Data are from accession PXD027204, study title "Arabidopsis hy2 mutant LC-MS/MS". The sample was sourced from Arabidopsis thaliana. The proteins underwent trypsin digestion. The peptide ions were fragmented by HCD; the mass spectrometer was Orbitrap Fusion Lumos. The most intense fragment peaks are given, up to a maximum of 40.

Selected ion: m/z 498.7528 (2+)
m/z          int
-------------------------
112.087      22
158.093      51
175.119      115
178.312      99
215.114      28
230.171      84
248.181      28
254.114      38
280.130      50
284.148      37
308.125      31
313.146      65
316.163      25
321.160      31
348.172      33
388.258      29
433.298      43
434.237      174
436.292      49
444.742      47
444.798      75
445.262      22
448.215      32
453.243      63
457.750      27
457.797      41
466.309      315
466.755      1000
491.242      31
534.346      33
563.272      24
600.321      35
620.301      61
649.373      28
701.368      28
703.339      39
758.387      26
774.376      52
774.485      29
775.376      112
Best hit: [TMT6plex]-M[Oxidation]ADTTGR
Certainty: 0.95
Lower-ranked matches: none in contention
Formula: C36[13C]4H70N11[15N]O15S; Precursor mass error: +0.2 ppm; Cleavages seen: 3 of 6; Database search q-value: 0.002; Protein: Photosystem II reaction center protein J (psbJ, P56781); Taxon: Arabidopsis thaliana; Precursor neutral mass: 995.491 Da; Residues the ladder does not order: A2-D3, T4-G6
Fragment ions: {"y1 +R": 175.119, "y4 +TTG": 434.237, "y6 +AD": 620.301, "b3 +[TMT6plex]-M[Oxidation]AD": 563.272, "y1-NH3": 158.093, "y2-NH3": 215.114, "y3-NH3": 316.163, "b4-CH4SO": 600.321, "b5-CH4SO": 701.368, "b6-CH4SO": 758.387, "precursor-CH4SO++": 466.755, "Imm-R-NH3": 112.087, "intact tag": 230.171}